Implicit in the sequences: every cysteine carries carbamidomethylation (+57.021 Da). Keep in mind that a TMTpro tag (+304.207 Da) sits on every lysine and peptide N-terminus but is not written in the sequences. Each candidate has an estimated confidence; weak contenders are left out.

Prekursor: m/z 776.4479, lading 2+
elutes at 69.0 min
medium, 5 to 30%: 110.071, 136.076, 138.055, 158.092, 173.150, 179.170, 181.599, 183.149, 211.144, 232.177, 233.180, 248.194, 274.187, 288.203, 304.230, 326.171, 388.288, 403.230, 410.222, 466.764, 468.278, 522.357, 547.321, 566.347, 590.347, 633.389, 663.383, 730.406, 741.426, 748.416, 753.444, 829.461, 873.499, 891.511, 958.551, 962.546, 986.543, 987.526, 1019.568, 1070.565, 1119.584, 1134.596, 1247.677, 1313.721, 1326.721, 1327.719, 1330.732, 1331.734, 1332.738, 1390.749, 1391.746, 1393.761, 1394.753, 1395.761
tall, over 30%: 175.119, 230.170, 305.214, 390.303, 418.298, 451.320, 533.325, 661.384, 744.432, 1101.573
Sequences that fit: not identified
Precursor neutral mass: 1550.881 Da

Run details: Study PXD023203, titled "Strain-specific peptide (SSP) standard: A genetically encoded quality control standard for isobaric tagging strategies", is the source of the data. The sample is from Mus musculus. A TMTpro 16-plex reference sample built from liver proteomes of eight genetically divergent mouse strains serves as a standard to measure reporter-ion interference, using peptides carrying strain-specific missense variants. The same mixed standard was injected in triplicate with three acquisition methods (high-resolution MS2, SPS-MS3, real-time-search MS3), each with and without FAIMS ion mobility. Recorded for this sample: material: liver; mixed channels: liver from 8 mouse strains (129S1/SvImJ, A/J, C57BL/6J, CAST/EiJ, NOD/ShiLtJ, NZO/HlLtJ, PWK/PhJ, WSB/EiJ). Protease: trypsin. Spectra were acquired by HCD fragmentation; the instrument was Orbitrap Eclipse.